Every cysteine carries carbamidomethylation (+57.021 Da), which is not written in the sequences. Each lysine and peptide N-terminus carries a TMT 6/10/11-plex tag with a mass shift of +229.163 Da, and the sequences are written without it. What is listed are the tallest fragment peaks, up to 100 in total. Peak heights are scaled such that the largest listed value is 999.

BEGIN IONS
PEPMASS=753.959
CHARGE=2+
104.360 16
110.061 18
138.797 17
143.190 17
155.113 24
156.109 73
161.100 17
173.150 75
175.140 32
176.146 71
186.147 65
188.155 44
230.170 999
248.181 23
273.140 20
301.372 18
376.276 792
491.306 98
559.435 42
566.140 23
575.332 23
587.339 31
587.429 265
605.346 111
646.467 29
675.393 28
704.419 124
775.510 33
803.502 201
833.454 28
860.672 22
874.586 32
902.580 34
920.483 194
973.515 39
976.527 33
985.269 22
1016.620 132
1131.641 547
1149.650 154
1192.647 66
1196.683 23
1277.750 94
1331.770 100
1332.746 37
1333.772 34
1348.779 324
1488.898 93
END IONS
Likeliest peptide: KSEVNDK
Certainty: 99%
Protein's organism: Homo sapiens | Observed mass: 1505.903 Da
Annotated peaks: 230.170 [whole tag], 376.276 [y1], 491.306 [y2], 559.435 [a1], 587.339 [y3-H2O], 587.429 [b1], 605.346 [y3], 646.467 [a2], 704.419 [y4], 775.510 [a3], 803.502 [b3], 833.454 [y5], 902.580 [b4], 920.483 [y6], 1016.620 [b5], 1131.641 [b6]

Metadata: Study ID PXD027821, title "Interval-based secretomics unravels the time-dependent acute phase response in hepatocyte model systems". Sample origin: Homo sapiens. Sample details: material: secretome (cell culture supernatant). For digestion, trypsin was used. The instrument in this experiment was Q Exactive.